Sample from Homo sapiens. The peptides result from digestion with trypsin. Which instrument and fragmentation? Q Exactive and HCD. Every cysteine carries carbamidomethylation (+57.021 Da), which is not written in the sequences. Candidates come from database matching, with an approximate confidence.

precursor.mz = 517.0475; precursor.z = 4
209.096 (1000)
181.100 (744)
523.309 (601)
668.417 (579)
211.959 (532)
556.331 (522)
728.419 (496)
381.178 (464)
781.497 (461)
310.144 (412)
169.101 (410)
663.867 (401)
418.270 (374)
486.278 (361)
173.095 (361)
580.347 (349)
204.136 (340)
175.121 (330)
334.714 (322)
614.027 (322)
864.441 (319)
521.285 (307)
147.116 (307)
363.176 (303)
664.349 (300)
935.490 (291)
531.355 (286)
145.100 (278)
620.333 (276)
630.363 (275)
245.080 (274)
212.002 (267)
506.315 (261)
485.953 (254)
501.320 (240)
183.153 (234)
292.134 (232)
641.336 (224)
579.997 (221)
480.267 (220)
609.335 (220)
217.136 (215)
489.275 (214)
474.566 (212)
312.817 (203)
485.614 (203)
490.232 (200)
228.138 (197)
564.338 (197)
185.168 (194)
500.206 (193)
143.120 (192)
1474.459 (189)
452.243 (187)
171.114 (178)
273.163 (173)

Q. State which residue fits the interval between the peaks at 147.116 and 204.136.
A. They sit 57.020 apart, and that matches glycine (G) (residue mass 57.021).

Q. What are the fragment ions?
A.
- 147.12: y1
- 204.14: y2
- 418.27: y4
- 531.36: y5
- 668.42: y6
- 334.71: y6(2+)
- 781.50: y7
- 506.32: y9(2+)
- 663.87: y12(2+)
- 485.61: y13(3+)
- 523.31: y14(3+)
- 556.33: y15(3+)
- 580.00: y16(3+)
- 209.10: b2-H2O
- 310.14: b3-H2O
- 381.18: b4-H2O
- 485.95: y13(3+) isotope

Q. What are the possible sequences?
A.
1) EPTAVLKDEAMVLHLTLGK 99%

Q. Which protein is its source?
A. HEAT repeat-containing protein 1 (HEATR1, Q9H583), residues 1048 to 1066.